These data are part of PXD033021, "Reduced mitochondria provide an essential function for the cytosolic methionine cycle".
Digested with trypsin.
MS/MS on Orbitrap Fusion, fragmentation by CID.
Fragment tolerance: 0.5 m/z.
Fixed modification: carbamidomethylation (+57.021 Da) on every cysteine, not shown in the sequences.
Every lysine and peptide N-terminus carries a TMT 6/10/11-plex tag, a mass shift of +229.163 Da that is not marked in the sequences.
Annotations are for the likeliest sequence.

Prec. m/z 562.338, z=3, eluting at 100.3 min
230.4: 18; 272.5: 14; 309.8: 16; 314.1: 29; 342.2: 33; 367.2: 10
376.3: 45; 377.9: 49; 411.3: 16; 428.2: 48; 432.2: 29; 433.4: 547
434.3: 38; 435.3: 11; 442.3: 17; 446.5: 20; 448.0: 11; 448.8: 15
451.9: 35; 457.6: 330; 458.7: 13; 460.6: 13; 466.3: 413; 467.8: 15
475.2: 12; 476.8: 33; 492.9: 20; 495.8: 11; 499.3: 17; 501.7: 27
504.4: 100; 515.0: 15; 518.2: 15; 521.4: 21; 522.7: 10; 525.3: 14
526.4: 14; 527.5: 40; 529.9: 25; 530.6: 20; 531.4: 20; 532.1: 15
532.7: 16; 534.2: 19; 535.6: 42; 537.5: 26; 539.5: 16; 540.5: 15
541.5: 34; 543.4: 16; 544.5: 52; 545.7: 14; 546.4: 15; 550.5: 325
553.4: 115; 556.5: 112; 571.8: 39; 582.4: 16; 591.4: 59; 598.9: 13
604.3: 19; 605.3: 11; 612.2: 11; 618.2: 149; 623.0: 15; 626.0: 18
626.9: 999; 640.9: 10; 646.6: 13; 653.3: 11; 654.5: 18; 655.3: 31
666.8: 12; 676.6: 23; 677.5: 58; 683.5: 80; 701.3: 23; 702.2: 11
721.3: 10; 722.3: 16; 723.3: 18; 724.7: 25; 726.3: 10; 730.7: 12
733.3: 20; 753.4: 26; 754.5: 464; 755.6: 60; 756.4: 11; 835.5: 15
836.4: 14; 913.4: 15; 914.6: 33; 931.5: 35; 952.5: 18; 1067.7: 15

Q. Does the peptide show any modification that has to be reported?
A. No, nothing to report.

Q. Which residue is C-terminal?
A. The residue is lysine (K).

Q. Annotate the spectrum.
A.
376.3: y1
377.9: b6²⁺
433.4: y2
434.3: y2 isotope
466.3: y7²⁺
476.8: b8²⁺
501.7: y8²⁺
504.4: y3
521.4: y9-H2O²⁺
527.5: b3
556.5: p-H2O³⁺
591.4: b10²⁺
618.2: b11-H2O²⁺
626.9: b11²⁺
683.5: b5
733.3: y5
754.5: b6
755.6: b6 isotope
931.5: y7

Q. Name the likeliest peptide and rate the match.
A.
  LLAVGAPTDNAGK - 99%

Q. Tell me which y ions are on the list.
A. y1, y2, y3, y5, y7 and y8.

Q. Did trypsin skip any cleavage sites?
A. No.

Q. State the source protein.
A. Uncharacterized protein (PAPYR_7184, A0ABQ8UG67), residues 361 to 373.